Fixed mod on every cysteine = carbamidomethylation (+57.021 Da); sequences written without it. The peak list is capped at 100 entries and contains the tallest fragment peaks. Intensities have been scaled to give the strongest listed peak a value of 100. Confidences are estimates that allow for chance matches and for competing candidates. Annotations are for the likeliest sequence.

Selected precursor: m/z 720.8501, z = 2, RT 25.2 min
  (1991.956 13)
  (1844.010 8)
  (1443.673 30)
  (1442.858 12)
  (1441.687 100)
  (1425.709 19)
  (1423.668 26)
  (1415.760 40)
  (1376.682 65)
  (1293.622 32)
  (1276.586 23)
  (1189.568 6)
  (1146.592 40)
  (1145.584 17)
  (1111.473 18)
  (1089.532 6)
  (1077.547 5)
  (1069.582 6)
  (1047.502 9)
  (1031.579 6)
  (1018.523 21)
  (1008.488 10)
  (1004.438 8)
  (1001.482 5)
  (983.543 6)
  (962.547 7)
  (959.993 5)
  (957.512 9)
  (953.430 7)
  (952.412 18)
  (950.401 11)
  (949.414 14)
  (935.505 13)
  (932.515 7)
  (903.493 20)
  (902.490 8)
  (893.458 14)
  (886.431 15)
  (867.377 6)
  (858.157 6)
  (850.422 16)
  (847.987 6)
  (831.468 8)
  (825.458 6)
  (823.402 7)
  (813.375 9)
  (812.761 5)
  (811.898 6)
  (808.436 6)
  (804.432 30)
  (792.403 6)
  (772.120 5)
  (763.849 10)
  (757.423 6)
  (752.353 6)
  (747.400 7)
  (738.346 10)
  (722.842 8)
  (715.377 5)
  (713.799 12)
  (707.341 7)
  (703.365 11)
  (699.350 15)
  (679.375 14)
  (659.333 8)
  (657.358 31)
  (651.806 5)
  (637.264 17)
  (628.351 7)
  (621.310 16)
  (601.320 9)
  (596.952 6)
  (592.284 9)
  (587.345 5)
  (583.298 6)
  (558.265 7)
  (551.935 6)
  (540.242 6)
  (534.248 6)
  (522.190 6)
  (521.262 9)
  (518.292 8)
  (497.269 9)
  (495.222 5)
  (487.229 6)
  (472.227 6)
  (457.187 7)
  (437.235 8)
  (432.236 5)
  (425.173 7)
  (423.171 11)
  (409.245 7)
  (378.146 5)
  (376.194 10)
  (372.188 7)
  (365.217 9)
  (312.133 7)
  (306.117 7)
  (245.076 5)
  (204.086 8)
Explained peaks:
mz,ion
409.25,y3
423.17,b3
637.26,b5
657.36,y5
804.43,y6
867.38,b7-H2O
903.49,y7
1001.48,y8-NH3
1018.52,y8
1146.59,y9
1276.59,b10-H2O
1293.62,y10
Possible peptides: {"FM(ox)QDVFTFYVK": "99%"}
PTMs: oxidation on M2; Error: +4.2 ppm; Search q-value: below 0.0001; From protein: Protocadherin 7 (Pcdh7, A0A0A6YY83); Protein positions: 639-649

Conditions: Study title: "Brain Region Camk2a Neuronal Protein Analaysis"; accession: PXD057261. Origin (species): Mus musculus. The sample: extract: BONCAT-labelled protein enrichment (DBCO beads). Protease used: trypsin. Instrument | timsTOF Pro.